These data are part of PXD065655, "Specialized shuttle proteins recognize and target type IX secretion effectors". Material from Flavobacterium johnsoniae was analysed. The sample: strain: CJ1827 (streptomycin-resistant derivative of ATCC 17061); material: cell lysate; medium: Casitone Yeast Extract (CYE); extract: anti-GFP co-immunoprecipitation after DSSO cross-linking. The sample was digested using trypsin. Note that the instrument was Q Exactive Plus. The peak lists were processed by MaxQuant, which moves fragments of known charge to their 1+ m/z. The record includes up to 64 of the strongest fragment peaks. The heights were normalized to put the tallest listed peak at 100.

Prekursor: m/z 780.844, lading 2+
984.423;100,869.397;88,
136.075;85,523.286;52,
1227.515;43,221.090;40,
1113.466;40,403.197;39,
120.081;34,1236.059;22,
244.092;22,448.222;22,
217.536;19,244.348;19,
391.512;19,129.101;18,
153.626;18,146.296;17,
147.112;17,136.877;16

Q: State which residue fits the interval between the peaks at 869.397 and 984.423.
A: That is a gap of 115.026, so it matches aspartate (D) (residue mass 115.027).

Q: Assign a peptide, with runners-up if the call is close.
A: YGINEDGSSDNYVK
Chance of being right: 99%

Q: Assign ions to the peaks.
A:
129.101,y1-H2O
136.075,imm(Y)
147.112,y1
221.090,b2
244.092,int NE
448.222,b4
523.286,y4
869.397,y8
984.423,y9
1113.466,y10
1227.515,y11

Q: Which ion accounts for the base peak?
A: At m/z 984.423 the ion is y9, which denotes the last 9 residues (DGSSDNYVK), charge 1+.

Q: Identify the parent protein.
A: Peptidase family M1 (SAMN05444388_102474, A0A1M5JCU1), residues 390 to 403.